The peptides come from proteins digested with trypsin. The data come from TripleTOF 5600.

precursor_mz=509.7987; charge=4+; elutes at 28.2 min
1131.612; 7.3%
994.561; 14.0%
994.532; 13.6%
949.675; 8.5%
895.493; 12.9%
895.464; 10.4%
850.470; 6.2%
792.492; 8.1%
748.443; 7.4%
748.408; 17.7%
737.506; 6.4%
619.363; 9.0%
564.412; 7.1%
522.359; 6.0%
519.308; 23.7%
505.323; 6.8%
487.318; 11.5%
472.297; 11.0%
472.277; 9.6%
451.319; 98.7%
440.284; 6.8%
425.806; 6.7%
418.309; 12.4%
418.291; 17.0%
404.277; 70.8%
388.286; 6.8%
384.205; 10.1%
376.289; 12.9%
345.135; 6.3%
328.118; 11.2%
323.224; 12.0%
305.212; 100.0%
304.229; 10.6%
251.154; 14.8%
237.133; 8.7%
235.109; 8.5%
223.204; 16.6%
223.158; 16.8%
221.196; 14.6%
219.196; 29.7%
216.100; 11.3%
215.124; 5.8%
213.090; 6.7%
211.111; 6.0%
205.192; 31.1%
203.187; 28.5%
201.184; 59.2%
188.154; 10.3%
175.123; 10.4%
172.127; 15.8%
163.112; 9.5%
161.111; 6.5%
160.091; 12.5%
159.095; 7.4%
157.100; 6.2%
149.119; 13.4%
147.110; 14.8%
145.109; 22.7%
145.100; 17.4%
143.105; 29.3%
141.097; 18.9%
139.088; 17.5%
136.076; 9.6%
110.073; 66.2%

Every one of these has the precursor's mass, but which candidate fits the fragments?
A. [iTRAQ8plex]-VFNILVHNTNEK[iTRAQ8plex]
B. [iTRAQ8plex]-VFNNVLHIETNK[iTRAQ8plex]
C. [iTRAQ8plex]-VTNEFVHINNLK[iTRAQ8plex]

C; [iTRAQ8plex]-VTNEFVHINNLK[iTRAQ8plex]. The b and y ion matches total 2 for A, 2 for B and 10 for C.

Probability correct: 99%
Fragment annotation: 305.21 intact tag, 451.32 y1, 404.28 b1, 110.07 immonium H, 748.41 b4, 994.56 b6, 895.49 b5, 376.29 a1, 487.32 b2-H2O, 384.21 internal FVH, 619.36 b3, 792.49 y4, 1131.61 b7, 564.41 y2, 505.32 b2